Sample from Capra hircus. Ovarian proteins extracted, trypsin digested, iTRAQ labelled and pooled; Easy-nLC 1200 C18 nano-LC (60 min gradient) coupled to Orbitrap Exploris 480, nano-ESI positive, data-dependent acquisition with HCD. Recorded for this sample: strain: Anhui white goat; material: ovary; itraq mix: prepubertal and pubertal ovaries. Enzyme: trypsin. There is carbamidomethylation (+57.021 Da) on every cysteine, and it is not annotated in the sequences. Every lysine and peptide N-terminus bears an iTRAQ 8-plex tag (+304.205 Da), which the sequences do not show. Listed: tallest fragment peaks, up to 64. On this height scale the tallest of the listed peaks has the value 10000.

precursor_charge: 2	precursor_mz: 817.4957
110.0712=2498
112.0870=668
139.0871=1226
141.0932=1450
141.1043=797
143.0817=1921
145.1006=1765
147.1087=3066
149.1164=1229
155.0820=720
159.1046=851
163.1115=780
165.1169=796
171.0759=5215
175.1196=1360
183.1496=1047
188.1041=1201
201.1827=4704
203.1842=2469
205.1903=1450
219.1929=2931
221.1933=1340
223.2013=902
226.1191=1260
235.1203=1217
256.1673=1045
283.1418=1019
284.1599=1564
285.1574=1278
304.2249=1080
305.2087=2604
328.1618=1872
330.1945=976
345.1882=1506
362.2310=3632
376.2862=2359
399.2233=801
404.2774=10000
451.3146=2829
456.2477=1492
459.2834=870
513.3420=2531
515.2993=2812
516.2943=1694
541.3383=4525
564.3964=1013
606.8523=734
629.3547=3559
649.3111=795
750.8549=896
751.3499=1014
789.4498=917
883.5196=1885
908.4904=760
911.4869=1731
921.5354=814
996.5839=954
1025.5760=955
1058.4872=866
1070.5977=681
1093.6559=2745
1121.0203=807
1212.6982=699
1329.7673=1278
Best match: VHPISTMIK
Match probability: 95%
Next best: none
Mass error: -4.8 ppm
Bonds covered: 5 of 8
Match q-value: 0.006
Order not fixed by the main ion series: P3-I4, S5-M7
Annotation: 110.0712 imm(H), 376.2862 a1+, 399.2233 int. PIST, 404.2774 b1+, 451.3146 y1+, 513.3420 a2+, 541.3383 b2+, 564.3964 y2+, 606.8523 y8-H2O++, 883.5196 y5+, 921.5354 b6-H2O+, 1070.5977 b7+, 1093.6559 y7+, 1212.6982 y8-H2O+